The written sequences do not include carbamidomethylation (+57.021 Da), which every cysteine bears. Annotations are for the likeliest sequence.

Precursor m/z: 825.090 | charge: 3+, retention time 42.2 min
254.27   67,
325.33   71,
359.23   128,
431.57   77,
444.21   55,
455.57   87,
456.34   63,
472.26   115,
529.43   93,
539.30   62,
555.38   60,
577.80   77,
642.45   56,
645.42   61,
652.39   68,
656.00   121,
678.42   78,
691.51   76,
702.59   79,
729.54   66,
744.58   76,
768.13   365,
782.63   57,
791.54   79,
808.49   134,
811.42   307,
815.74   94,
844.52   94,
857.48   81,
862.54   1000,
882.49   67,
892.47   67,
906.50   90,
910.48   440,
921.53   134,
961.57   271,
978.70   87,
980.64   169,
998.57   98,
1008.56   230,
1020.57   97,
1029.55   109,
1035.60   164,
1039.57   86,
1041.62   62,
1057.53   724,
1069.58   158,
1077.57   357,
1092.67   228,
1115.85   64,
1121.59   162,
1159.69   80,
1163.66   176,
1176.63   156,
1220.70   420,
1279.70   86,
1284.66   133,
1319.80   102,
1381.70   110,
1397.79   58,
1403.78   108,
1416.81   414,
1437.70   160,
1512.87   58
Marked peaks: {"b10++": 529.43, "y4": 539.30, "a6": 555.38, "b11++": 577.80, "y5": 652.39, "b13++": 656.00, "b7-H2O": 678.42, "b14++": 691.51, "y14++": 782.63, "b8": 811.42, "y7-H2O": 844.52, "y7": 862.54, "a9": 882.49, "b9-H2O": 892.47, "b9": 910.48, "y8": 961.57, "a10": 1029.55, "b10-H2O": 1039.57, "b10": 1057.53, "y9": 1092.67, "y22-H2O++": 1159.69, "y10": 1163.66, "y11": 1220.70, "y12": 1319.80, "b14": 1381.70, "y13": 1416.81, "b15": 1512.87}
Peptide: HASATDLDVFPVGAMVPLLNSYR - 99%
Modifications: none
Elemental formula: C111H173N29O33S
Share of listed intensity explained: 56%
Backbone bonds with an ion: 11 of 22
Measured neutral mass: 2472.248 Da
Order not shown by the fragments: H1-D8, P17-L18, N20-R23

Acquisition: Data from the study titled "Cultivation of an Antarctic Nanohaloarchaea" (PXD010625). Sample details: run type: fraction series; organism: Candidatus Nanohaloarchaeum antarcticus with Halorubrum lacusprofundi (enrichment co-culture); material: cells (whole cell protein extract); extract: SDS-PAGE gel slice, in-gel trypsin digest; fraction: gel slice 52-95 kDa. The proteins were cleaved with trypsin. Note that the instrument was Orbitrap Fusion Lumos. Fragment tolerance: 0.5 m/z.